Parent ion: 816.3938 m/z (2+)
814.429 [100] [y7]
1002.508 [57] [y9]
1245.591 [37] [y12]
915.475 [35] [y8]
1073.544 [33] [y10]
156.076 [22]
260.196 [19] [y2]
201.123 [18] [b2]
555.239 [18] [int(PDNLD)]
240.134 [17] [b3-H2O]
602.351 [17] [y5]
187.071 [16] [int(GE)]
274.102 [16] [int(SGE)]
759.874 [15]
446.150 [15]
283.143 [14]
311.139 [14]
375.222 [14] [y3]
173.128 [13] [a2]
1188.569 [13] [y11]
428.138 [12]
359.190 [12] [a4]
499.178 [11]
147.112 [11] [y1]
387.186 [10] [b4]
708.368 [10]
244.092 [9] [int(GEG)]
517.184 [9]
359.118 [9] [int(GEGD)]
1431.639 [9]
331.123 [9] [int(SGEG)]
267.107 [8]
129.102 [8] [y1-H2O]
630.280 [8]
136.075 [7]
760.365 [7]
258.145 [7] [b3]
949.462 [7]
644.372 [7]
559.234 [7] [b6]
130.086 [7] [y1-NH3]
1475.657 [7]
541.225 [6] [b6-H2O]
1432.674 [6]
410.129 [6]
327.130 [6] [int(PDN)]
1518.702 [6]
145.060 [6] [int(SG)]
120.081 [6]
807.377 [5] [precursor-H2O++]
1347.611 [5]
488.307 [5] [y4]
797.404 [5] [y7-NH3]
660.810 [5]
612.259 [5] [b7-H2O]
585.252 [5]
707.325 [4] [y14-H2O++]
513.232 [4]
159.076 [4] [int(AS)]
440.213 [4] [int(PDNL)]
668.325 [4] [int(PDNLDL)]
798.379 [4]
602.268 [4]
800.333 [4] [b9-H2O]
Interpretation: ISGEGDASTPDNLDLK (very high)
PTMs: none
Error: +2.7 ppm
Matched intensity: 71%
Cleavages seen: 13 of 15
Protein: Midasin (MDN1, Q9NU22)
Protein's organism: Homo sapiens
Measured neutral mass: 1630.773 Da
Order taken from the database: I1-S2, P10-D11

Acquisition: This one is from Homo sapiens. Experimental condition: strain: K562; treatment: none (nuclear proteome); extract: nuclear extract, FASP digest; method: label-free, SAX fractionation; fraction: SAX pH 6. The fragments were produced by HCD.